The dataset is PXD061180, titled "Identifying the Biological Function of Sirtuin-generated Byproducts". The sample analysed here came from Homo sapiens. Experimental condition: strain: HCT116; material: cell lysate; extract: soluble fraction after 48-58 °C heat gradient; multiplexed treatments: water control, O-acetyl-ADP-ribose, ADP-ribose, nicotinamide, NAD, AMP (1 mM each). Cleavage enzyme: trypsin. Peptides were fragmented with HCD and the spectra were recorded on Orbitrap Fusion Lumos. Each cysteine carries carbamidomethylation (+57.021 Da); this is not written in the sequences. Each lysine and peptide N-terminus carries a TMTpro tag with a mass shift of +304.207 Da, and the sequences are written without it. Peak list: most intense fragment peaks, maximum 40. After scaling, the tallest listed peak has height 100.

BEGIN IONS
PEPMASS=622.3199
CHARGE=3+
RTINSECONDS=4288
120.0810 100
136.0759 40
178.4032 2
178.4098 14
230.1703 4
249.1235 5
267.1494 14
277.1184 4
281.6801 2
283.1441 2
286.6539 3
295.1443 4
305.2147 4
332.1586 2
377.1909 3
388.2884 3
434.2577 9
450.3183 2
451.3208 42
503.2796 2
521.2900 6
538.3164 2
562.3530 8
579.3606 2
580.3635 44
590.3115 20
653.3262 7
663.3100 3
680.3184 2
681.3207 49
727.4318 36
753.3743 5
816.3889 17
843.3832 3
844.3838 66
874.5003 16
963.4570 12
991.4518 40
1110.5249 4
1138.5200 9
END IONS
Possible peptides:
- ESCYFFFEK (confidence 0.99)
Modifications: only the fixed ones
Matched intensity: 89%
Bonds covered: 8 of 8
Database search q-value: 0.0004
Protein: DNA repair protein XRCC4 (XRCC4, Q13426)
Position in protein: 91-99
Taxon: Homo sapiens
Neutral mass: 1863.938 Da
Annotated peaks: 451.3208 y1, 580.3635 y2, 727.4318 y3, 874.5003 y4, 434.2577 b1, 521.2900 b2, 681.3207 b3, 844.3838 b4, 991.4518 b5, 1138.5200 b6, 562.3530 y2-H2O, 281.6801 y2-H2O^2, 503.2796 b2-H2O, 663.3100 b3-H2O, 653.3262 a3, 816.3889 a4, 963.4570 a5, 1110.5249 a6, 249.1235 FE-CO internal, 267.1494 FF-CO internal, 277.1184 FE internal, 295.1443 FF internal, 120.0810 immonium F, 136.0759 immonium Y, 305.2147 cleaved tag